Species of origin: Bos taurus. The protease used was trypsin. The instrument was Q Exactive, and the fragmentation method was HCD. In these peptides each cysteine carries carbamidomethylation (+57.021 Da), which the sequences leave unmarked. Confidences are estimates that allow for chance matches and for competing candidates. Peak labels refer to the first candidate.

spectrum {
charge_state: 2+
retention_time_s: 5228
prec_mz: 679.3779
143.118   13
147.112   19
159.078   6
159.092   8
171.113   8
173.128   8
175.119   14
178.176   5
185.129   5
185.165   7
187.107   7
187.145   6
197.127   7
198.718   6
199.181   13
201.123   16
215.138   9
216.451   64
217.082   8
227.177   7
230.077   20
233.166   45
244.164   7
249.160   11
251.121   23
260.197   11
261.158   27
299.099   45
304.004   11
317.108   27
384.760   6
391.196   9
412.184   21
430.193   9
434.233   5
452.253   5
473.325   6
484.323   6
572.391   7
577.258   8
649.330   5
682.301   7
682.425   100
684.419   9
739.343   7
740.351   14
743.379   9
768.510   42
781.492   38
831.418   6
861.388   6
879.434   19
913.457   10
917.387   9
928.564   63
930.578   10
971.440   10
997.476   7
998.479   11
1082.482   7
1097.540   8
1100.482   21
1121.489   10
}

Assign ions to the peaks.
175.119 (y1 +R), 484.323 (y4 +PVL), 682.425 (y6 +PT), 781.492 (y7 +V), 928.564 (y8 +F), 230.077 (b2 +DN), 317.108 (b3 +S), 430.193 (b4 +L), 577.258 (b5 +F), 299.099 (b3-18), 412.184 (b4-18)

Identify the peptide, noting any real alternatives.
DNSLFVPTPVLR
Probability correct: 99%